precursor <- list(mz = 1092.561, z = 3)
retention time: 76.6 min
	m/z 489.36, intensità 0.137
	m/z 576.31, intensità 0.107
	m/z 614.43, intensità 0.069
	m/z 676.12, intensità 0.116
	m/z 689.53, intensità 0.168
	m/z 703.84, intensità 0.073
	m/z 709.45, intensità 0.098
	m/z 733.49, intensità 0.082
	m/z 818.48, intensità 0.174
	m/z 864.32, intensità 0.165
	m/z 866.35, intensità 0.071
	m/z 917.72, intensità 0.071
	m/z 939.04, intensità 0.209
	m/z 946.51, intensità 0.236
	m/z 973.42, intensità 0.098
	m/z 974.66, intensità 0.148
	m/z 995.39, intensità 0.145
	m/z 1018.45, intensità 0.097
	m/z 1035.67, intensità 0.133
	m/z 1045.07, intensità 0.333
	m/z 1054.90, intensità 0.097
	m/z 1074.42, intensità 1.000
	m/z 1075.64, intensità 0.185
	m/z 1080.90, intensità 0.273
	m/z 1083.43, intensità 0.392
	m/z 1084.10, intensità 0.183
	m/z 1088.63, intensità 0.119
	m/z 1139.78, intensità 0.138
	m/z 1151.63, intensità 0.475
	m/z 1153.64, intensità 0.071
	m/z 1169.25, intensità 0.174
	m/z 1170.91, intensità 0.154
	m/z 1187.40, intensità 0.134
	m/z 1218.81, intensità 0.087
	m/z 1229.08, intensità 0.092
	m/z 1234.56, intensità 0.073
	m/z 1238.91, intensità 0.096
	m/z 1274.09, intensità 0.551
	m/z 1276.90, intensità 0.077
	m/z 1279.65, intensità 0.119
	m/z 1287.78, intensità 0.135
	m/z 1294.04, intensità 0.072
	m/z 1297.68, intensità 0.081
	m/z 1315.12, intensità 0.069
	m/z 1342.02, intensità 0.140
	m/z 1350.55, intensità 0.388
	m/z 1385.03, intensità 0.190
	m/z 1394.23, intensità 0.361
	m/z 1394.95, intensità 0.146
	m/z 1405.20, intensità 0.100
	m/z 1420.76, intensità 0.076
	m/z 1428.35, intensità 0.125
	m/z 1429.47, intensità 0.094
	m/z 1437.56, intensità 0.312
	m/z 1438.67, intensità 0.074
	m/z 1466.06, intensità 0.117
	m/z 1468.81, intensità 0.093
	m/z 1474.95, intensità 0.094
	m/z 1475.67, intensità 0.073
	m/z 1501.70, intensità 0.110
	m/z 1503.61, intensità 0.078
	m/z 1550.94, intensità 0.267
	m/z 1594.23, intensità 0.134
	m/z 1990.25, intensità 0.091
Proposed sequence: AEKGEVDPLTIMADQYDLVVNGVELSSGAVR
Est. probability: 90%
Bonds covered: 16 of 30
Protein match: Aspartate--tRNA ligase (aspS, A0A1M6BWM7)
Neutral mass: 3274.661 Da
Stretches of unproven order: A1-V6, P8-L9, T10-I11, M12-D17, G28-A29, V30-R31
Peaks accounted for:
- 489.36: y5
- 576.31: y6
- 614.43: b6
- 689.53: y7
- 818.48: y8
- 917.72: y9
- 939.04: b17²⁺
- 974.66: y10
- 995.39: b18²⁺
- 1045.07: b19²⁺
- 1088.63: y11
- 1151.63: b21²⁺
- 1153.64: b11
- 1169.25: y22²⁺
- 1274.09: y24²⁺
- 1294.04: b24²⁺
- 1342.02: b25-H2O²⁺
- 1350.55: b25²⁺
- 1394.23: b26²⁺
- 1437.56: b27²⁺
- 1501.70: b29²⁺
- 1990.25: b18

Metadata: Synthetic consortia of gut-derived bacteria were grown as single cultures, pairwise cultures and four-member communities in YCFA medium with wheat straw fiber or fructose as the carbon source. Proteomes of cell pellets and supernatants were profiled to test how community partners, versus carbon source, shape each species' protein abundance and functional overlap. Sample conditions: medium: YCFA medium. The peptides come from proteins digested with trypsin. Fragmentation | CID. MS2 resolution: low (0.5 m/z tolerance).